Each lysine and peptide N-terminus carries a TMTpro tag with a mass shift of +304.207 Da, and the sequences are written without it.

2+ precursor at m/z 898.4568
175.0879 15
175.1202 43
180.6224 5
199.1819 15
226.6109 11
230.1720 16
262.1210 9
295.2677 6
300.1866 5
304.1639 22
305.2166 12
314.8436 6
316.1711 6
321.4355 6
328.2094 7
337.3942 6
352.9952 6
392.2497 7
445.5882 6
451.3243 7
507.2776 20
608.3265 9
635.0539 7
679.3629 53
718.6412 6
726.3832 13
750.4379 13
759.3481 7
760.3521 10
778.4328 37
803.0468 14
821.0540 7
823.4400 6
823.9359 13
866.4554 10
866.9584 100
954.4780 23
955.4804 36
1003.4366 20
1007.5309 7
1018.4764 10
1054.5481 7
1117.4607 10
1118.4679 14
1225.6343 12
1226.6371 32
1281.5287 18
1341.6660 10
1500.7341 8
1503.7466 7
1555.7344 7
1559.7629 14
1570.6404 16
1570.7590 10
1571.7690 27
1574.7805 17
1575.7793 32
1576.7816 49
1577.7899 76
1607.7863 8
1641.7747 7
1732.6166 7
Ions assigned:
m/z 175.1202: y1
m/z 304.1639: y2
m/z 1018.4764: y8
m/z 392.2497: b1
m/z 507.2776: b2
m/z 608.3265: b3
m/z 679.3629: b4
m/z 778.4328: b5
m/z 954.4780: y8-CH4SO
m/z 1225.6343: y11-CH4SO
m/z 750.4379: a5
m/z 866.4554: precursor-CH4SO^2
m/z 305.2166: whole tag
Candidate sequences:
#1 SDTAVPM(+15.99)PLMEER | 65%
#2 SDTAVPMPLM(+15.99)EER | 30%
Protein: Queuosine 5'-phosphate N-glycosylase/hydrolase (QNG1, G3X8U3)
Protein's organism: Mus musculus
Observed mass: 1794.899 Da

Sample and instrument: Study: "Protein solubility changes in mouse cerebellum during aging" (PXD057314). Biological source: Mus musculus. The proteins had been digested by trypsin. Measured on Orbitrap Exploris 480 (HCD).